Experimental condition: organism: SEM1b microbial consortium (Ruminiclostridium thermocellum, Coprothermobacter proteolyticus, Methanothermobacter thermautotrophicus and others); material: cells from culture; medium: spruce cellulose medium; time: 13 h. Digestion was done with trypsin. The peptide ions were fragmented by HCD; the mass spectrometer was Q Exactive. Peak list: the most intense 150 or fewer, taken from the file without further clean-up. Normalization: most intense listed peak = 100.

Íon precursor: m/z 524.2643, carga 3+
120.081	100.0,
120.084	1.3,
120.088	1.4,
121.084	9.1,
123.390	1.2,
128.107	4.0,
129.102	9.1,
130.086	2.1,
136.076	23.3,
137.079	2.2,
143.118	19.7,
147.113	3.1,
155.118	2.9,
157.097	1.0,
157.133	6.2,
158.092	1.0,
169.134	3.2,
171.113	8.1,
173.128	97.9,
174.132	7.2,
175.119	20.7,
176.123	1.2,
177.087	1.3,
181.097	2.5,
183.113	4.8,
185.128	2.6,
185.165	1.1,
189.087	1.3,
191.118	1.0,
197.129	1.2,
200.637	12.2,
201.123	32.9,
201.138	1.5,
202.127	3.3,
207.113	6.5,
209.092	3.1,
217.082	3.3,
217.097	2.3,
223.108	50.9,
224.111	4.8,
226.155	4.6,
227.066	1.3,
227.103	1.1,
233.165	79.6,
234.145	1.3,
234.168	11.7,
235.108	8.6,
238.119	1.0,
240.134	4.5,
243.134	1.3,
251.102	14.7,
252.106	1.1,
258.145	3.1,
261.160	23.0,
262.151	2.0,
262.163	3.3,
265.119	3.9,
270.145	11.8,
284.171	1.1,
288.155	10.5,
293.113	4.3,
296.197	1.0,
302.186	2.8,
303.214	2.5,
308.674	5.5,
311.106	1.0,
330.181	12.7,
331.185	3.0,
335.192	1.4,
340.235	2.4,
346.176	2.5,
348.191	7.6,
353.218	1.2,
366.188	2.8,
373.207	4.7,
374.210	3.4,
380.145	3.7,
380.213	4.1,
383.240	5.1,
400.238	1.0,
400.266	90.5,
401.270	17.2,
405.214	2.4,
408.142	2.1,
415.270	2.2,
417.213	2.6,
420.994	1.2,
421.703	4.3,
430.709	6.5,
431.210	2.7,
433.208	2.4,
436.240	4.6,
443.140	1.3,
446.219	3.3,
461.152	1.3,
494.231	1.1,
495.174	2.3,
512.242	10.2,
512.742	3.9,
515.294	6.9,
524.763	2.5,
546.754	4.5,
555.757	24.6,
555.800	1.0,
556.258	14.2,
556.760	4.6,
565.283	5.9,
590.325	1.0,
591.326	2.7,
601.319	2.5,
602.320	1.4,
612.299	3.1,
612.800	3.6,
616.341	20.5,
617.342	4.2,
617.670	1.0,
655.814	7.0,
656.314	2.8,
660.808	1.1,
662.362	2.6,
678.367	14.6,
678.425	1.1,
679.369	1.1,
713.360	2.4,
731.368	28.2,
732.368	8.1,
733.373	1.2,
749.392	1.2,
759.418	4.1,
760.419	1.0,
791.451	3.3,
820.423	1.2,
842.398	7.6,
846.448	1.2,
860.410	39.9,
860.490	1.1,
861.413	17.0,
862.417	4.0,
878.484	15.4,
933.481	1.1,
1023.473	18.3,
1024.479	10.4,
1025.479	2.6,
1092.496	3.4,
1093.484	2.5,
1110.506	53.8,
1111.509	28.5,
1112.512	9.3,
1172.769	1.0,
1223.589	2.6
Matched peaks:
mz,ion
120.08,Imm-F
121.08,Imm-F iso1
136.08,Imm-Y
137.08,Imm-Y iso1
158.09,y1-NH3
173.13,internal SI-CO
174.13,internal SI-CO iso1
175.12,y1
176.12,y1 iso1
183.11,internal SI-H2O
189.09,internal DT-CO
200.64,y3(2+)
201.12,internal SI
201.14,y3(2+) iso1
202.13,internal SI iso1
207.11,internal FS-CO
217.08,internal DT
217.10,internal FS-H2O
223.11,internal SY-CO
224.11,internal SY-CO iso1
226.16,internal PK
233.17,a2
234.17,a2 iso1
235.11,internal FS
251.10,internal SY
252.11,internal SY iso1
261.16,b2
262.16,b2 iso1
265.12,internal YE-CO
270.15,internal SIS-H2O
288.16,internal SIS
293.11,internal YE
303.21,y2
308.67,y5(2+)
330.18,b3-H2O
331.19,b3-H2O iso1
348.19,b3
366.19,y6(2+)
380.15,internal SYE
383.24,y3-NH3
400.27,y3
401.27,y3 iso1
408.14,internal YED
421.70,y7-H2O(2+)
430.71,y7(2+)
431.21,y7(2+) iso1
461.15,internal EDTD
495.17,internal SYED
512.24,y8(2+)
512.74,y8(2+) iso1
515.29,y4
546.75,y9-H2O(2+)
555.76,y9(2+)
556.26,y9(2+) iso1
556.76,y9(2+) iso2
612.30,y10(2+)
612.80,y10(2+) iso1
616.34,y5
617.34,y5 iso1
655.81,y11(2+)
656.31,y11(2+) iso1
713.36,y6-H2O
731.37,y6
732.37,y6 iso1
733.37,y6 iso2
842.40,y7-H2O
860.41,y7
861.41,y7 iso1
862.42,y7 iso2
1023.47,y8
1024.48,y8 iso1
1025.48,y8 iso2
1092.50,y9-H2O
1093.48,y9-NH3
1110.51,y9
1111.51,y9 iso1
1112.51,y9 iso2
1223.59,y10
Peptide matches:
1) LFSISYEDTDPKR (prob. 0.99)
Chemical formula: C70H107N17O24 | Theoretical neutral mass: 1569.7675 Da | Cleavages seen: 11 of 12 | Protein's organism: Acetivibrio thermocellus | Observed mass: 1569.771 Da